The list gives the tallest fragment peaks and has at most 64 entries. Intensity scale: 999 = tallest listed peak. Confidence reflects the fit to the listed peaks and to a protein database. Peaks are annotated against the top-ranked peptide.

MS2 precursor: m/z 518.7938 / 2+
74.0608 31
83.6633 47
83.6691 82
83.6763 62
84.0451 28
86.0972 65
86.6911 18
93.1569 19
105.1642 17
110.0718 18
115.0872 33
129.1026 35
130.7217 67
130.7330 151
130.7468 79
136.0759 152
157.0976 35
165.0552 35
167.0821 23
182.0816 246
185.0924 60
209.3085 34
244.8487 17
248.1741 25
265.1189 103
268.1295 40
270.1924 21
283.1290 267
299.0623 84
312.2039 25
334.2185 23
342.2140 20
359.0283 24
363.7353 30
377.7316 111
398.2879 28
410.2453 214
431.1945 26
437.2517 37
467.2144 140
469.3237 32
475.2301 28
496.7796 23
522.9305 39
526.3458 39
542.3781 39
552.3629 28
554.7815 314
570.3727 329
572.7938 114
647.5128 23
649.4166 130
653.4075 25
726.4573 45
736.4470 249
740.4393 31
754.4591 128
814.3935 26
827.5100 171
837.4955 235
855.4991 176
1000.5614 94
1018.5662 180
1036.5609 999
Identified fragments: {"182.0816": "y1 +Y", "283.1290": "y2 +T", "467.2144": "y4 +PS", "270.1924": "b2 +RL", "398.2879": "b3 +K", "469.3237": "b4 +A", "570.3727": "b5 +T", "334.2185": "b6^2 +P", "754.4591": "b7 +S", "377.7316": "b7^2", "855.4991": "b8 +T", "265.1189": "y2-18", "552.3629": "b5-18", "649.4166": "b6-18", "736.4470": "b7-18", "837.4955": "b8-18", "542.3781": "a5", "726.4573": "a7", "827.5100": "a8", "157.0976": "int PS-28", "167.0821": "int PS-18", "185.0924": "int PS", "74.0608": "imm T", "86.0972": "imm L/I", "136.0759": "imm Y"}
What it could be: {"RLKATPSTY": 0.99}
Mods: none | Bonds covered: 7 of 8 | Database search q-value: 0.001 | Source protein: Protein PRRC2A (PRRC2A, P48634) | Position in protein: 2089-2097 | Taxon: Homo sapiens | Order not fixed by the main ion series: R1-L2

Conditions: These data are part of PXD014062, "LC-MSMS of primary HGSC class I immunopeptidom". The analysed material came from Homo sapiens. Sample details: material: ovarian tumor tissue; clinical group: high-grade serous ovarian carcinoma; extract: MHC class I immunoprecipitated peptides (W6/32). No protease was used to prepare these peptides. Which instrument? Q Exactive HF.